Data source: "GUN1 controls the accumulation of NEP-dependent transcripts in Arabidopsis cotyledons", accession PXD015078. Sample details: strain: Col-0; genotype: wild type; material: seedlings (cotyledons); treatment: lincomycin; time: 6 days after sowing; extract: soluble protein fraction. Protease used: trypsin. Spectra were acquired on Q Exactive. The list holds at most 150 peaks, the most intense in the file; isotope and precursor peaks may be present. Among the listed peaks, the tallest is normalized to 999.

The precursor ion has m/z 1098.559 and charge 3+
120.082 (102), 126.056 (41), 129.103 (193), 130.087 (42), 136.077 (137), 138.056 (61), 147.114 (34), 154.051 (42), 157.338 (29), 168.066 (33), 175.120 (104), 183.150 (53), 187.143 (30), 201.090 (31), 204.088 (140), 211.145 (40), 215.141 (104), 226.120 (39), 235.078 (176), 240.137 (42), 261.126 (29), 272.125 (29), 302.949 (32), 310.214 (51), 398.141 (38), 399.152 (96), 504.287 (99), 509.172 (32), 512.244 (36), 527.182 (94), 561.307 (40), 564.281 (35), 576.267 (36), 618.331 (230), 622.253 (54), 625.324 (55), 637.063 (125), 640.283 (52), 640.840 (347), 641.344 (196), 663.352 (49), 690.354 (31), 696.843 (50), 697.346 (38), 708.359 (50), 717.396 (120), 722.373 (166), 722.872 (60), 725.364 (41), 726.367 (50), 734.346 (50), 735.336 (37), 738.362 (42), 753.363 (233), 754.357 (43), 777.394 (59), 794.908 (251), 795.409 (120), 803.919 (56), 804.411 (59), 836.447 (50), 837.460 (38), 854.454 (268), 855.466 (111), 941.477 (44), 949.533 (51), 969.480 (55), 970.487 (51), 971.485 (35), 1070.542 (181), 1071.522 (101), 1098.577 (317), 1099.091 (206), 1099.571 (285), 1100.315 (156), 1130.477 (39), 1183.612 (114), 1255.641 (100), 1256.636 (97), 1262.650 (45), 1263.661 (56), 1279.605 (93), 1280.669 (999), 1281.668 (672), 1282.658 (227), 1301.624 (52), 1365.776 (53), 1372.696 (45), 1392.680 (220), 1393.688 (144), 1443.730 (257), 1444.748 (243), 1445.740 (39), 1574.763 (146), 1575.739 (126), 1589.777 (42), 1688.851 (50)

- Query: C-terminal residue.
  K (lysine).

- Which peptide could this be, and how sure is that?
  {"SM(+15.99)YELLKPDGELITLMYPITDHVGGPPYK": 0.99}

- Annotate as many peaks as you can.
  129.10	y1-H2O
130.09	y1-NH3
136.08	imm Y
147.11	y1
183.15	int. PI-CO
211.15	int. PI
215.14	int. IT
235.08	b2
261.13	int. YP
398.14	b3
399.15	int. PDGE
504.29	y4
509.17	b4-H2O
527.18	b4
561.31	y5
564.28	int. PITDH
576.27	b5-CH4SO
618.33	y6
622.25	b5-H2O
625.32	int. PDGELI
640.84	y12++
641.34	y12++ M+1
663.35	int. PITDHV
696.84	b12++
697.35	b12++ M+1
717.40	y7
722.37	y13++
722.87	y13++ M+1
725.36	a6
735.34	b6-H2O
753.36	b6
794.91	b14-H2O++
795.41	b14-H2O++ M+1
803.92	b14++
854.45	y8
969.48	y9
970.49	y9 M+1
971.49	y9 M+2
1070.54	y10
1183.61	y11
1262.65	y12-H2O
1263.66	y12-NH3
1279.61	b11
1280.67	y12
1281.67	y12 M+1
1392.68	b12
1393.69	b12 M+1
1443.73	y13
1574.76	y14
1589.78	b14-NH3

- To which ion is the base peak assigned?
  The signal at m/z 1280.669 is annotated y12: the last 12 residues (PITDHVGGPPYK), charge 1+.

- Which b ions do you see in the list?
  b2, b3, b4, b6, b11, b12 and b14.

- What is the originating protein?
  Thiocyanate methyltransferase 1 (HOL1, Q0WP12), residues 156 to 184.

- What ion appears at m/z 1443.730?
  The signal at m/z 1443.730 corresponds to y13, namely the last 13 residues (YPITDHVGGPPYK), charge 1+.